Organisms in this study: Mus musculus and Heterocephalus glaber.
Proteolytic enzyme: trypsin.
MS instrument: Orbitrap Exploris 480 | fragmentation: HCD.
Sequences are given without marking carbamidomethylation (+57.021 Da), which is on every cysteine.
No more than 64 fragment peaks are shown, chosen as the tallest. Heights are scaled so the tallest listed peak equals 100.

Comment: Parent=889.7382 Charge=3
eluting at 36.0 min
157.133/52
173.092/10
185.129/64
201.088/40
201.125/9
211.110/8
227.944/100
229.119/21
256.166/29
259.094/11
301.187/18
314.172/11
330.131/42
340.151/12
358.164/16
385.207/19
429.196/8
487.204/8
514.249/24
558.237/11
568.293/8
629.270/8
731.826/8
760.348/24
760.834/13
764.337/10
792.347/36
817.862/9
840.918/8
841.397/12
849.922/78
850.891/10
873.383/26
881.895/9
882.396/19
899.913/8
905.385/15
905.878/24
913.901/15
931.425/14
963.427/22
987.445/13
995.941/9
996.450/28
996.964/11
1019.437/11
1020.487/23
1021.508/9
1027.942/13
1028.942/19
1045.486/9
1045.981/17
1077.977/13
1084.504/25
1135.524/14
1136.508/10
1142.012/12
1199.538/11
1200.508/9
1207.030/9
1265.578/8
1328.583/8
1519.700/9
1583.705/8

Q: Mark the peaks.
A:
301.187  y3 +PGK
1199.538  y10
1328.583  y11 +E
792.347  y14²⁺ +GPT
913.901  y16²⁺ +QD
963.427  y17²⁺ +V
1027.942  y18²⁺ +E
1142.012  y20²⁺ +EV
185.129  b2 +AL
256.166  b3 +A
385.207  b4 +E
514.249  b5 +E
1084.504  b10
1583.705  b15
1135.524  y10-CH4SO
760.348  y14-CH4SO²⁺
881.895  y16-CH4SO²⁺
905.385  y16-NH3²⁺
931.425  y17-CH4SO²⁺
995.941  y18-CH4SO²⁺
1019.437  y18-NH3²⁺
157.133  a2
314.172  internal LAE
330.131  internal AEE
340.151  internal EEV-H2O
358.164  internal EEV
429.196  internal AEEV
487.204  internal EEVE
882.396  y16-CH4SO²⁺ iso1

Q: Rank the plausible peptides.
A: ALAEEVEVQDGPTEDGEM(ox)FM(ox)RPGK - 0.99